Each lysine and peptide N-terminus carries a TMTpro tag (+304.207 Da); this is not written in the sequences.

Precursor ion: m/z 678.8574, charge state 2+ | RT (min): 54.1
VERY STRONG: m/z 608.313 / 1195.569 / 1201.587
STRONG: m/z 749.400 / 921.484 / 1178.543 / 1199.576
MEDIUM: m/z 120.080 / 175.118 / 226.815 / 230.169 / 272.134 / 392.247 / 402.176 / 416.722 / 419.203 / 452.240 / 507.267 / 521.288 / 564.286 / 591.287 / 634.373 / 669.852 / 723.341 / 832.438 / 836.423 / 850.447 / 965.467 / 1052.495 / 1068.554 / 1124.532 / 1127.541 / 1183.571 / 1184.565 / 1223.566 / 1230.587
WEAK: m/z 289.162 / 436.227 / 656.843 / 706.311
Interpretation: SELDTAFNR
Posterior probability: 99%
Other candidates: nothing close
Formula: C52[13C]7H94N14[15N]2O20; Theoretical neutral mass: 1355.7006 Da; Explained intensity: 48%; Backbone bonds with an ion: 8 of 8; Order taken from the database: none
Peak identities: 175.118 y1 +R; 289.162 y2 +N; 436.227 y3 +F; 507.267 y4 +A; 608.313 y5 +T; 723.341 y6 +D; 836.423 y7 +L; 965.467 y8 +E; 392.247 b1 +S; 521.288 b2 +E; 634.373 b3 +L; 749.400 b4 +D; 850.447 b5 +T; 921.484 b6 +A; 1068.554 b7 +F; 272.134 y2-NH3; 419.203 y3-NH3; 591.287 y5-NH3; 706.311 y6-NH3; 832.438 b5-H2O; 669.852 precursor-H2O²⁺; 120.080 F immonium

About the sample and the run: Proteins were cut into peptides with trypsin. Instrument of acquisition: Orbitrap Fusion Lumos.